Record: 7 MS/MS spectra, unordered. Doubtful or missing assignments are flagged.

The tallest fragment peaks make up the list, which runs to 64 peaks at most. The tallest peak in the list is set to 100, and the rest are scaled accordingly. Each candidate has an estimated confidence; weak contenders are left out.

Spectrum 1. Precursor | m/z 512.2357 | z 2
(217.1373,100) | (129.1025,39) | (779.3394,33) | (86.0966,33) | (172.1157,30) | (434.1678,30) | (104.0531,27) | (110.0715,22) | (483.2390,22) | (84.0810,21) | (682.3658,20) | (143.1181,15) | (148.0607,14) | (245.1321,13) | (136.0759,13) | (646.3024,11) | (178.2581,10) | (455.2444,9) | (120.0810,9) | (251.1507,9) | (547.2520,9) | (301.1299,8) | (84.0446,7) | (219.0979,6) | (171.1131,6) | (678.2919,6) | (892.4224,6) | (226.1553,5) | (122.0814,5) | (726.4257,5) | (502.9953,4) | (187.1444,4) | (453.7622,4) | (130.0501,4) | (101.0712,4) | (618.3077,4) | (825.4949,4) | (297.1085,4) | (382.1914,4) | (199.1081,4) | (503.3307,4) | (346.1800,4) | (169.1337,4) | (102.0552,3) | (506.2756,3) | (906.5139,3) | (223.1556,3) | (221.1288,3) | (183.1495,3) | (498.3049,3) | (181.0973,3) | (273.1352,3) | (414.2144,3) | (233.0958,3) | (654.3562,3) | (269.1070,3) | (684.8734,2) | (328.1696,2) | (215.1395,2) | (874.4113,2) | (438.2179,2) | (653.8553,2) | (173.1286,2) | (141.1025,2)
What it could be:
  MITMLHYD	secure
Modifications: none
What each peak is:
(217.1373,100) a2 | (129.1025,39) ? | (779.3394,33) y6 | (86.0966,33) L/I immonium | (172.1157,30) ? | (434.1678,30) y3 | (104.0531,27) M immonium | (110.0715,22) H immonium | (483.2390,22) int. TMLH | (84.0810,21) ? | (682.3658,20) ? | (143.1181,15) ? | (148.0607,14) ? | (245.1321,13) b2 | (136.0759,13) Y immonium | (646.3024,11) ? | (178.2581,10) ? | (455.2444,9) ? | (120.0810,9) ? | (251.1507,9) int. LH | (547.2520,9) y4 | (301.1299,8) int. HY | (84.0446,7) ? | (219.0979,6) ? | (171.1131,6) ? | (678.2919,6) y5 | (892.4224,6) y7 | (226.1553,5) ? | (122.0814,5) ? | (726.4257,5) ? | (502.9953,4) ? | (187.1444,4) int. IT-28 | (453.7622,4) ? | (130.0501,4) ? | (101.0712,4) ? | (618.3077,4) ? | (825.4949,4) ? | (297.1085,4) y2 | (382.1914,4) int. MLH | (199.1081,4) ? | (503.3307,4) ? | (346.1800,4) b3 | (169.1337,4) ? | (102.0552,3) ? | (506.2756,3) ? | (906.5139,3) ? | (223.1556,3) int. LH-28 | (221.1288,3) ? | (183.1495,3) ? | (498.3049,3) ? | (181.0973,3) ? | (273.1352,3) int. HY-28 | (414.2144,3) int. LHY | (233.0958,3) int. TM | (654.3562,3) ? | (269.1070,3) ? | (684.8734,2) ? | (328.1696,2) b3-18 | (215.1395,2) int. IT | (874.4113,2) y7-18 | (438.2179,2) ? | (653.8553,2) ? | (173.1286,2) ? | (141.1025,2) ?

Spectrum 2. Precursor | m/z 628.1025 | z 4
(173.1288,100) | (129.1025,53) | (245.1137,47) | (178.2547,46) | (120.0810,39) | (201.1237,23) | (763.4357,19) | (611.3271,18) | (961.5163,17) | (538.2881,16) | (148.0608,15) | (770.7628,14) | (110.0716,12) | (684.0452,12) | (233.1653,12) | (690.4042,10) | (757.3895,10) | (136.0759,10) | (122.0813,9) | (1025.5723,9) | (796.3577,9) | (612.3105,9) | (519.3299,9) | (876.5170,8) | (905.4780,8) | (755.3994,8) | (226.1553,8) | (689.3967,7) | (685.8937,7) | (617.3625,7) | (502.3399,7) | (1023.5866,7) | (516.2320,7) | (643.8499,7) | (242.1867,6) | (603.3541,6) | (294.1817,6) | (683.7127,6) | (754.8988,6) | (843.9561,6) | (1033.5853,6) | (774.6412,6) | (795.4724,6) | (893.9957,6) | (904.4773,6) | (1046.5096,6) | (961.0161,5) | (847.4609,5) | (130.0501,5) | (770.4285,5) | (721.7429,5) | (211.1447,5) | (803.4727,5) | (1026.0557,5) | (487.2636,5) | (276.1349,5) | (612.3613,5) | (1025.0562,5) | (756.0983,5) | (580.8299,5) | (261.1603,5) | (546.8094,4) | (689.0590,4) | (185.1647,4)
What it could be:
  SLFLKLDALSNFHFIPKPPVPE	secure
Modifications: none
What each peak is:
(173.1288,100) a2 | (129.1025,53) ? | (245.1137,47) y2 | (178.2547,46) ? | (120.0810,39) F immonium | (201.1237,23) b2 | (763.4357,19) y7 | (611.3271,18) ? | (961.5163,17) ? | (538.2881,16) y5 | (148.0608,15) y1 | (770.7628,14) y20^3+i | (110.0716,12) H immonium | (684.0452,12) y18^3+i | (233.1653,12) int. LF-28 | (690.4042,10) ? | (757.3895,10) ? | (136.0759,10) ? | (122.0813,9) ? | (1025.5723,9) ? | (796.3577,9) ? | (612.3105,9) ? | (519.3299,9) int. PKPPV | (876.5170,8) y8 | (905.4780,8) ? | (755.3994,8) y13^2+i | (226.1553,8) int. PK | (689.3967,7) ? | (685.8937,7) ? | (617.3625,7) ? | (502.3399,7) int. LFLK | (1023.5866,7) y9 | (516.2320,7) ? | (643.8499,7) ? | (242.1867,6) int. LK | (603.3541,6) ? | (294.1817,6) int. PPV | (683.7127,6) y18^3 | (754.8988,6) y13^2 | (843.9561,6) ? | (1033.5853,6) ? | (774.6412,6) ? | (795.4724,6) ? | (893.9957,6) ? | (904.4773,6) y16^2 | (1046.5096,6) ? | (961.0161,5) y17^2 | (847.4609,5) ? | (130.0501,5) y1-18 | (770.4285,5) y20^3 | (721.7429,5) ? | (211.1447,5) int. IP | (803.4727,5) ? | (1026.0557,5) ? | (487.2636,5) ? | (276.1349,5) ? | (612.3613,5) ? | (1025.0562,5) y18^2 | (756.0983,5) ? | (580.8299,5) y10^2 | (261.1603,5) int. LF | (546.8094,4) ? | (689.0590,4) ? | (185.1647,4) ?

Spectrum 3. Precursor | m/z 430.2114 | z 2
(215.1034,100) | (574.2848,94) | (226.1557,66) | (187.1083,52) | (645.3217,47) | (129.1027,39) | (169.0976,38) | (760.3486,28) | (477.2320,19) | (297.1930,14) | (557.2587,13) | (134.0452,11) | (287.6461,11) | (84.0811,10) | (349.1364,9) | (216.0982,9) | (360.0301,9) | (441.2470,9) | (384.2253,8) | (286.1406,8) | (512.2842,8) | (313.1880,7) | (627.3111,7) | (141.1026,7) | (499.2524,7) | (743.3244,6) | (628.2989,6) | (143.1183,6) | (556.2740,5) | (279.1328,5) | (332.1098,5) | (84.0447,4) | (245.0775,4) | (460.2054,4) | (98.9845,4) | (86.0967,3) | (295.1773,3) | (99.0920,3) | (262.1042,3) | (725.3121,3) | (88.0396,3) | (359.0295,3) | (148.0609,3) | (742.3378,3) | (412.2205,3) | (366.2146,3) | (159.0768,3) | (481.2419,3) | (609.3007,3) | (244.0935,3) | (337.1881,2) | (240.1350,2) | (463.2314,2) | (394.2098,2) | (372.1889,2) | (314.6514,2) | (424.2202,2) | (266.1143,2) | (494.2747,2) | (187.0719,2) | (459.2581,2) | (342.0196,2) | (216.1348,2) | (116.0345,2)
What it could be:
  VDAPKSQD	secure
Modifications: none
What each peak is:
(215.1034,100) b2 | (574.2848,94) y5 | (226.1557,66) int. PK | (187.1083,52) a2 | (645.3217,47) y6 | (129.1027,39) ? | (169.0976,38) int. AP | (760.3486,28) y7 | (477.2320,19) y4 | (297.1930,14) int. APK | (557.2587,13) y5-17 | (134.0452,11) y1 | (287.6461,11) y5^2 | (84.0811,10) K-17 immonium | (349.1364,9) y3 | (216.0982,9) int. SQ | (360.0301,9) ? | (441.2470,9) int. PKSQ | (384.2253,8) int. APKS | (286.1406,8) b3 | (512.2842,8) ? | (313.1880,7) int. PKS | (627.3111,7) y6-18 | (141.1026,7) int. AP-28 | (499.2524,7) ? | (743.3244,6) y7-17 | (628.2989,6) y6-17 | (143.1183,6) ? | (556.2740,5) y5-18 | (279.1328,5) y5-17^2 | (332.1098,5) y3-17 | (84.0447,4) Q-17 immonium | (245.0775,4) y2-17 | (460.2054,4) y4-17 | (98.9845,4) ? | (86.0967,3) ? | (295.1773,3) int. PKS-18 | (99.0920,3) ? | (262.1042,3) y2 | (725.3121,3) ? | (88.0396,3) D immonium | (359.0295,3) ? | (148.0609,3) ? | (742.3378,3) y7-18 | (412.2205,3) int. DAPK | (366.2146,3) ? | (159.0768,3) int. DA-28 | (481.2419,3) ? | (609.3007,3) ? | (244.0935,3) y2-18 | (337.1881,2) ? | (240.1350,2) ? | (463.2314,2) ? | (394.2098,2) ? | (372.1889,2) ? | (314.6514,2) y6-17^2 | (424.2202,2) ? | (266.1143,2) ? | (494.2747,2) ? | (187.0719,2) int. DA | (459.2581,2) ? | (342.0196,2) ? | (216.1348,2) int. KS | (116.0345,2) y1-18

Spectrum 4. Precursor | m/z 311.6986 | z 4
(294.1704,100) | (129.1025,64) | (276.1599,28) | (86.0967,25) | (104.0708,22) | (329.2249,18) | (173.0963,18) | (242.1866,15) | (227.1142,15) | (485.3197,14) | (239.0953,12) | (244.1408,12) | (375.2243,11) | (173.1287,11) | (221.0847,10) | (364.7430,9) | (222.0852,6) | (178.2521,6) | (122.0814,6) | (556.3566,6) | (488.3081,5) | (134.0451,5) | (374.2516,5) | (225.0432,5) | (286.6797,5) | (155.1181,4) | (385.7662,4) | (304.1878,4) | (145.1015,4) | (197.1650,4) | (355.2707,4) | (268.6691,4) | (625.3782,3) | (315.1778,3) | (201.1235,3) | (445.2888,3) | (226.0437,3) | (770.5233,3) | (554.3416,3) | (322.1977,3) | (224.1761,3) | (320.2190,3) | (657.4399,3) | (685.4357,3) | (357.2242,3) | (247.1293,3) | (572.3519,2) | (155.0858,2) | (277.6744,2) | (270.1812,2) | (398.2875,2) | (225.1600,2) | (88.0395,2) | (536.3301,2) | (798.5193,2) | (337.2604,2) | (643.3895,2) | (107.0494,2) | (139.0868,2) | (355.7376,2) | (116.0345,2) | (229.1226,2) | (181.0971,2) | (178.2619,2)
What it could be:
  ASRLKSILKLD	probable
Modifications: none
What each peak is:
(294.1704,100) ? | (129.1025,64) ? | (276.1599,28) ? | (86.0967,25) L/I immonium | (104.0708,22) ? | (329.2249,18) ? | (173.0963,18) ? | (242.1866,15) ? | (227.1142,15) ? | (485.3197,14) ? | (239.0953,12) ? | (244.1408,12) ? | (375.2243,11) y3 | (173.1287,11) ? | (221.0847,10) ? | (364.7430,9) ? | (222.0852,6) ? | (178.2521,6) ? | (122.0814,6) ? | (556.3566,6) b5 | (488.3081,5) y4 | (134.0451,5) y1 | (374.2516,5) ? | (225.0432,5) ? | (286.6797,5) ? | (155.1181,4) ? | (385.7662,4) ? | (304.1878,4) ? | (145.1015,4) ? | (197.1650,4) ? | (355.2707,4) ? | (268.6691,4) ? | (625.3782,3) b6-18 | (315.1778,3) b3 | (201.1235,3) ? | (445.2888,3) ? | (226.0437,3) ? | (770.5233,3) ? | (554.3416,3) ? | (322.1977,3) b6^2 | (224.1761,3) ? | (320.2190,3) ? | (657.4399,3) ? | (685.4357,3) ? | (357.2242,3) ? | (247.1293,3) y2 | (572.3519,2) ? | (155.0858,2) ? | (277.6744,2) ? | (270.1812,2) ? | (398.2875,2) ? | (225.1600,2) ? | (88.0395,2) D immonium | (536.3301,2) ? | (798.5193,2) ? | (337.2604,2) ? | (643.3895,2) b6 | (107.0494,2) ? | (139.0868,2) ? | (355.7376,2) ? | (116.0345,2) y1-18 | (229.1226,2) ? | (181.0971,2) ? | (178.2619,2) ?

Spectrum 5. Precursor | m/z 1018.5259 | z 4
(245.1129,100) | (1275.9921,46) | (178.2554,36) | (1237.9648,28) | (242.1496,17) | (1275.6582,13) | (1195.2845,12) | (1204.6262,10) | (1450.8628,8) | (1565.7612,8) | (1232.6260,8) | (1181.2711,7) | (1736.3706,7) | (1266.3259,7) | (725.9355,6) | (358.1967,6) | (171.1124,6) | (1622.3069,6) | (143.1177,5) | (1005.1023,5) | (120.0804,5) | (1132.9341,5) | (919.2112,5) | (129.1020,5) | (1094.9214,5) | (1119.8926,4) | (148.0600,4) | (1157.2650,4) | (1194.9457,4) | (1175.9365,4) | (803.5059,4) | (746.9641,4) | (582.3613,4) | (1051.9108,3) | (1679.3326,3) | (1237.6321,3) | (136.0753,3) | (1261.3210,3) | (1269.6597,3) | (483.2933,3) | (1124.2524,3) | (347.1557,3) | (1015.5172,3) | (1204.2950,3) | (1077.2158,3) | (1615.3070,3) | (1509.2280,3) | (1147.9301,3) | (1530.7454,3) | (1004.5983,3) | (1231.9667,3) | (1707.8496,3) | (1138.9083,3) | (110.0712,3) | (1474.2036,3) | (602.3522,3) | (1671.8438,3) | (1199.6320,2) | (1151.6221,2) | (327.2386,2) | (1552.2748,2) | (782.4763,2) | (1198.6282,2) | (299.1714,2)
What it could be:
  GLALGAVIASSKKAKRDLIDNSFNRYTFNEDEGELPE picked at isotope +3	uncertain
What each peak is:
(245.1129,100) y2 | (1275.9921,46) ? | (178.2554,36) ? | (1237.9648,28) b34^3+i | (242.1496,17) b3 | (1275.6582,13) ? | (1195.2845,12) ? | (1204.6262,10) ? | (1450.8628,8) ? | (1565.7612,8) ? | (1232.6260,8) ? | (1181.2711,7) ? | (1736.3706,7) ? | (1266.3259,7) ? | (725.9355,6) ? | (358.1967,6) y3 | (171.1124,6) b2 | (1622.3069,6) ? | (143.1177,5) a2 | (1005.1023,5) b20^2+i | (120.0804,5) F immonium | (1132.9341,5) ? | (919.2112,5) ? | (129.1020,5) ? | (1094.9214,5) ? | (1119.8926,4) ? | (148.0600,4) y1 | (1157.2650,4) ? | (1194.9457,4) ? | (1175.9365,4) ? | (803.5059,4) ? | (746.9641,4) ? | (582.3613,4) b7 | (1051.9108,3) ? | (1679.3326,3) ? | (1237.6321,3) b34^3 | (136.0753,3) Y immonium | (1261.3210,3) ? | (1269.6597,3) ? | (483.2933,3) b6 | (1124.2524,3) ? | (347.1557,3) ? | (1015.5172,3) ? | (1204.2950,3) ? | (1077.2158,3) ? | (1615.3070,3) ? | (1509.2280,3) ? | (1147.9301,3) ? | (1530.7454,3) ? | (1004.5983,3) b20^2 | (1231.9667,3) ? | (1707.8496,3) ? | (1138.9083,3) ? | (110.0712,3) ? | (1474.2036,3) ? | (602.3522,3) ? | (1671.8438,3) ? | (1199.6320,2) ? | (1151.6221,2) ? | (327.2386,2) ? | (1552.2748,2) ? | (782.4763,2) ? | (1198.6282,2) ? | (299.1714,2) ?

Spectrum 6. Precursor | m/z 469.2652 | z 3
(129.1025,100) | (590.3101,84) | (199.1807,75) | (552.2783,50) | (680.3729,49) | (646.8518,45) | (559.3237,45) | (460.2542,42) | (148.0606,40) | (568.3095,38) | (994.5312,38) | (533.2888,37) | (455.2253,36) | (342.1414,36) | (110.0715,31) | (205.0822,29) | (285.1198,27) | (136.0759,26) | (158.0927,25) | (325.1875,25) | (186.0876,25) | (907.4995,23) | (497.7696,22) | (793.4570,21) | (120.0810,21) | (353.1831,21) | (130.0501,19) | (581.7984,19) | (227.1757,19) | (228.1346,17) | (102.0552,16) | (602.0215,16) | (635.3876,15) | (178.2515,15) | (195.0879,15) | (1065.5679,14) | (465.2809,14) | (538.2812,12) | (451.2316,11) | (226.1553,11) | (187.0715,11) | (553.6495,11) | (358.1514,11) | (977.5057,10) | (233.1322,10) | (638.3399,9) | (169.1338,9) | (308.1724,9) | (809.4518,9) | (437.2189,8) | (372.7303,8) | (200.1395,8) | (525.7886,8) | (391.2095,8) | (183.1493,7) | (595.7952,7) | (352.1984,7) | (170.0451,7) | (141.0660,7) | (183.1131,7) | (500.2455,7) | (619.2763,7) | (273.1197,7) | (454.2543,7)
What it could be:
  ILNASNLKTFRE	secure
Modifications: none
What each peak is:
(129.1025,100) ? | (590.3101,84) y10^2 | (199.1807,75) a2 | (552.2783,50) y4 | (680.3729,49) y5 | (646.8518,45) y11^2 | (559.3237,45) ? | (460.2542,42) ? | (148.0606,40) y1 | (568.3095,38) ? | (994.5312,38) y8 | (533.2888,37) y9^2 | (455.2253,36) ? | (342.1414,36) ? | (110.0715,31) ? | (205.0822,29) ? | (285.1198,27) ? | (136.0759,26) ? | (158.0927,25) int. NA-28 | (325.1875,25) ? | (186.0876,25) int. NA | (907.4995,23) y7 | (497.7696,22) y8^2 | (793.4570,21) y6 | (120.0810,21) F immonium | (353.1831,21) ? | (130.0501,19) y1-18 | (581.7984,19) y10-17^2 | (227.1757,19) b2 | (228.1346,17) int. LN | (102.0552,16) E immonium | (602.0215,16) ? | (635.3876,15) ? | (178.2515,15) ? | (195.0879,15) ? | (1065.5679,14) y9 | (465.2809,14) ? | (538.2812,12) ? | (451.2316,11) y3 | (226.1553,11) ? | (187.0715,11) ? | (553.6495,11) ? | (358.1514,11) ? | (977.5057,10) y8-17 | (233.1322,10) ? | (638.3399,9) y11-17^2 | (169.1338,9) ? | (308.1724,9) ? | (809.4518,9) ? | (437.2189,8) ? | (372.7303,8) ? | (200.1395,8) int. LN-28 | (525.7886,8) ? | (391.2095,8) ? | (183.1493,7) ? | (595.7952,7) ? | (352.1984,7) ? | (170.0451,7) ? | (141.0660,7) ? | (183.1131,7) ? | (500.2455,7) ? | (619.2763,7) ? | (273.1197,7) int. NAS | (454.2543,7) y7^2

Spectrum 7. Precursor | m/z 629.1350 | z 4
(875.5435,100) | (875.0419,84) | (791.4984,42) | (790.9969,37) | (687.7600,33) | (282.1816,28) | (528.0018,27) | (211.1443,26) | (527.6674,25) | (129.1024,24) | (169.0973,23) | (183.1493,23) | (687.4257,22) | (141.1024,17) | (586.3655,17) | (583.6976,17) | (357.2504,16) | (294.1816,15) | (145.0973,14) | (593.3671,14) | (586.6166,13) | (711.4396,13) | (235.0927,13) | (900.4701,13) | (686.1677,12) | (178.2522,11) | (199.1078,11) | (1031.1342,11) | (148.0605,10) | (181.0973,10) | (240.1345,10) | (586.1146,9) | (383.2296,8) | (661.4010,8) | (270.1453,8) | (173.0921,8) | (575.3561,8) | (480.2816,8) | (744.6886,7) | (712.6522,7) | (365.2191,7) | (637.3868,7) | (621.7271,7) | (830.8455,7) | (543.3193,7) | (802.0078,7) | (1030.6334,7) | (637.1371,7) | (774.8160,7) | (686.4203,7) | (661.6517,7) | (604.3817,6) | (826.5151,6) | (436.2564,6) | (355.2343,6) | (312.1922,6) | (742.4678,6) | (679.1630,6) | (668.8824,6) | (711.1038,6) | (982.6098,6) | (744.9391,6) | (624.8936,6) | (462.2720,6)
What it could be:
  TAPLAPTIPAPAEKTPVKKKAKKAG	probable
Modifications: none
What each peak is:
(875.5435,100) y17^2+i | (875.0419,84) y17^2 | (791.4984,42) y15^2+i | (790.9969,37) y15^2 | (687.7600,33) y20^3+i | (282.1816,28) int. APL | (528.0018,27) y15^3+i | (211.1443,26) ? | (527.6674,25) y15^3 | (129.1024,24) ? | (169.0973,23) ? | (183.1493,23) ? | (687.4257,22) y20^3 | (141.1024,17) ? | (586.3655,17) y23^4+i | (583.6976,17) y17^3 | (357.2504,16) ? | (294.1816,15) int. PTI-18 | (145.0973,14) a2 | (593.3671,14) int. PLAPTI | (586.6166,13) y23^4+2i | (711.4396,13) y21^3+i | (235.0927,13) ? | (900.4701,13) ? | (686.1677,12) ? | (178.2522,11) ? | (199.1078,11) ? | (1031.1342,11) y20^2+i | (148.0605,10) ? | (181.0973,10) ? | (240.1345,10) int. APA | (586.1146,9) y23^4 | (383.2296,8) b4 | (661.4010,8) ? | (270.1453,8) b3 | (173.0921,8) b2 | (575.3561,8) ? | (480.2816,8) int. PLAPT | (744.6886,7) ? | (712.6522,7) ? | (365.2191,7) b4-18 | (637.3868,7) ? | (621.7271,7) ? | (830.8455,7) ? | (543.3193,7) ? | (802.0078,7) ? | (1030.6334,7) y20^2 | (637.1371,7) ? | (774.8160,7) ? | (686.4203,7) ? | (661.6517,7) ? | (604.3817,6) ? | (826.5151,6) y16^2 | (436.2564,6) b5-18 | (355.2343,6) a4 | (312.1922,6) int. PTI | (742.4678,6) y14^2 | (679.1630,6) ? | (668.8824,6) ? | (711.1038,6) y21^3 | (982.6098,6) ? | (744.9391,6) ? | (624.8936,6) ? | (462.2720,6) ?

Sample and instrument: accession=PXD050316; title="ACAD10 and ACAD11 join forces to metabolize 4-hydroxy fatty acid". The sample derives from Homo sapiens. Conditions of this sample: material: cell lysate affinity pull-down; extract: anti-HA pull-down. Cleaved with Glu-C. The spectra come from Orbitrap Fusion Lumos, and fragmentation was by HCD.